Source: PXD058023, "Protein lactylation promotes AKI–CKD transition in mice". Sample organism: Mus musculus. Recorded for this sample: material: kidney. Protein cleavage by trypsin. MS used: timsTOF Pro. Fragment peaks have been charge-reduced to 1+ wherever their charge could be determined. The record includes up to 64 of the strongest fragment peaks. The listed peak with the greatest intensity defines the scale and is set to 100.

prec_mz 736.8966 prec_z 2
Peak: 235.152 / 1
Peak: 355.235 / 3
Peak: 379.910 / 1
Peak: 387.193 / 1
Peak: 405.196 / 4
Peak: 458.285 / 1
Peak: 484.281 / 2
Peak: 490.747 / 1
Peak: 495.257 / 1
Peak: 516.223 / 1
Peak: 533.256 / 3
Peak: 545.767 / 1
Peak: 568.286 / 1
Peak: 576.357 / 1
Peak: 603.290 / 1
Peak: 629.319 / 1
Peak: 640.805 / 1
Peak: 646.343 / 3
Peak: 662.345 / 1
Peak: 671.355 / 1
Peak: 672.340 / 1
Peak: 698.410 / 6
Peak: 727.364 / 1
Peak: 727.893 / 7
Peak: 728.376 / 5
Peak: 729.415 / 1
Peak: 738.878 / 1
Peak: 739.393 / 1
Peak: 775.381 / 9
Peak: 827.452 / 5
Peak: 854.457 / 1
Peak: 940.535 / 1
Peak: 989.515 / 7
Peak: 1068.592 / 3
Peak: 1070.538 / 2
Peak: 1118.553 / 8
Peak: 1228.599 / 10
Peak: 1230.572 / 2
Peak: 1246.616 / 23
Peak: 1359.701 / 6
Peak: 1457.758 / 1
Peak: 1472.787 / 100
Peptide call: LLQEK[hydroxyisobutyryl]ELQEEK (probable)
Monoisotopic mass: 1471.7770 Da; Matched intensity: 90%; Backbone bonds with an ion: 8 of 10; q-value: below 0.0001; Protein: Coiled-coil domain-containing protein 50 (Ccdc50, Q810U5); Organism: Mus musculus
Explained peaks:
- y3, 405.196
- y4, 533.256
- y5, 646.343
- y6, 775.381
- y7, 989.515
- y7(2+), 495.257
- y8, 1118.553
- y9, 1246.616
- y10, 1359.701
- b3, 355.235
- b4, 484.281
- b5, 698.410
- b6, 827.452
- b7, 940.535
- b8, 1068.592
- y3-H2O, 387.193
- y4-NH3, 516.223
- y5-NH3, 629.319
- y9-H2O, 1228.599
- y10-H2O(2+), 671.355
- precursor-H2O(2+), 727.893
- precursor-NH3(2+), 728.376
- precursor, 1472.787